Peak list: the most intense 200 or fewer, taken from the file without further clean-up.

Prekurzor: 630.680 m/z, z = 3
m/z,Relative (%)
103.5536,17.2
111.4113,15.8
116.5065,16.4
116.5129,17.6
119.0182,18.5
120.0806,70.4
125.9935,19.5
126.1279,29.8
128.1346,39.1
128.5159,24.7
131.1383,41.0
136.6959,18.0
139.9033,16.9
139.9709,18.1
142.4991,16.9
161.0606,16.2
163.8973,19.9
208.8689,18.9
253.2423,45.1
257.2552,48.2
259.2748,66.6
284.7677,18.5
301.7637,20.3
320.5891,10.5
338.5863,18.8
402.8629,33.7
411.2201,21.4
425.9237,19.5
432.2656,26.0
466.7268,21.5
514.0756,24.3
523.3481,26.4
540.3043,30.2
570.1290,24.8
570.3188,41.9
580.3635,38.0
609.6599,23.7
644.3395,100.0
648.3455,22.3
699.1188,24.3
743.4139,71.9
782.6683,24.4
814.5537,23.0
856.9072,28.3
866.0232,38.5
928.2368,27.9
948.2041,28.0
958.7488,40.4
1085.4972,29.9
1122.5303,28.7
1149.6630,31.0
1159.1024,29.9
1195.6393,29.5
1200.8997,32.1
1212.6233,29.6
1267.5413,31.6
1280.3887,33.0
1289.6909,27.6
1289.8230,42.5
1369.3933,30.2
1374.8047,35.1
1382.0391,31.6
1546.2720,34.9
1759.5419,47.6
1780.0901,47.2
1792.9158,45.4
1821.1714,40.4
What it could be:
1) [TMT6plex]-TTPDVIFC[Carbamidomethyl]FGFK[TMT6plex] (prob. 90%)
Modified residues: a TMT 6/10/11-plex tag on the N-terminus, carbamidomethylation on C8 and a TMT 6/10/11-plex tag on K12; Chemical formula: C84[13C]8H138N16[15N]2O22S; Backbone bonds with an ion: 5 of 11; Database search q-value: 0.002; Neutral mass: 1889.018 Da
Explained peaks: {"523.3481": "y_2+", "580.3635": "y_3+", "432.2656": "b_2+", "644.3395": "b_4+", "743.4139": "b_5+", "120.0806": "Imm-F", "126.1279": "reporter ion", "128.1346": "reporter ion", "131.1383": "reporter ion"}

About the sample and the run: Sample from Mytilus galloprovincialis. The sample: run type: fraction series; material: gills; mixed conditions: control, solvent control (acetone) and TDCPP 10 µg/L at 7 and 28 days; extract: high pH reversed-phase peptide fraction; fraction: fraction 8. For digestion, trypsin was used. The spectra were recorded on LTQ Orbitrap Elite.